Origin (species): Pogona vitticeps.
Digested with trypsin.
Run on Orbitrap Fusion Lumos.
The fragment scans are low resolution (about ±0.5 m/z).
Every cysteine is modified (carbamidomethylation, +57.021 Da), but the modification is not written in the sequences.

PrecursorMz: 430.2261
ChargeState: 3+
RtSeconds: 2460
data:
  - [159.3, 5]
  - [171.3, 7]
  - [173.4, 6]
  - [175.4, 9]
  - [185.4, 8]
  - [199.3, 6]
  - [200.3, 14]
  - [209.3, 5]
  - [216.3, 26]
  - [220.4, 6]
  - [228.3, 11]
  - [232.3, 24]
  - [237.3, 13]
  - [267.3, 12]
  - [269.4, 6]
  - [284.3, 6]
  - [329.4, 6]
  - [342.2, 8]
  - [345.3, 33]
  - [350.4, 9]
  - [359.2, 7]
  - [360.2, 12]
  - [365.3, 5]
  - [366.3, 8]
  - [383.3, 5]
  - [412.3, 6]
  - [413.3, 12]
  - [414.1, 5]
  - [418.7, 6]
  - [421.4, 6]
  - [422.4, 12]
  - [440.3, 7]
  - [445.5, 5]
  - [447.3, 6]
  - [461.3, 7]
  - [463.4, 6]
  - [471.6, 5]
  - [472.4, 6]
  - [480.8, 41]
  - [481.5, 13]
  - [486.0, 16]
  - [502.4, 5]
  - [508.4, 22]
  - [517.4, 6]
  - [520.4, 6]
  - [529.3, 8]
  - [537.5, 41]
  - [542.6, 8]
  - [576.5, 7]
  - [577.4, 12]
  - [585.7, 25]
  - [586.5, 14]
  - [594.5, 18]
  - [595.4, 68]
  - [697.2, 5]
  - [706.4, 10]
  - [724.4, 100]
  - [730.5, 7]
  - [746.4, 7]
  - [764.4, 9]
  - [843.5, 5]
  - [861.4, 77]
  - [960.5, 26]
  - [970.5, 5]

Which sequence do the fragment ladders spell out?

The 3+ precursor at m/z 430.2261 corresponds to a neutral mass of 1287.656 Da.

We read the y series from the C-terminus, starting from water plus a proton (19.018):
y2 232.3: +213.3 = maybe G + R, or N + V; order not shown
y3 345.3: +113.0 = L/I
y4 508.4: +163.1 = Y
y5 595.4: +87.0 = S
y6 724.4: +129.0 = E
y7 861.4: +137.0 = H
y8 960.5: +99.1 = V
Remaining mass between the last y ion and MH+: 328.2 = a gap (residues unknown)

b series, read from the N-terminus, starting from a proton (1.007):
b2 216.3: +215.3 = maybe K/Q + S, or N + T; order not shown
b3 329.4: +113.1 = L/I

These steps get as far as {215.3}LVHESYL{213.3}, leaving the gaps open. I and L are not distinguished.

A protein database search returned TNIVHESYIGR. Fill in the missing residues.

215.3: TN, 215.091 by calculation
213.3: GR, 213.123 by calculation
Its calculated mass is 1287.657 Da, and the precursor gives 1287.656.

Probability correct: 99%
Labelled peaks: b2 at 216.3; y2 at 232.3; b3 at 329.4; y3 at 345.3; y7-H2O(2+) at 422.4; y8(2+) at 480.8; y4 at 508.4; b9-H2O(2+) at 520.4; b9(2+) at 529.3; y9(2+) at 537.5; y5-H2O at 577.4; y10(2+) at 594.5; y5 at 595.4; y6-H2O at 706.4; y6 at 724.4; b7-NH3 at 764.4; y7-H2O at 843.5; y7 at 861.4; y8 at 960.5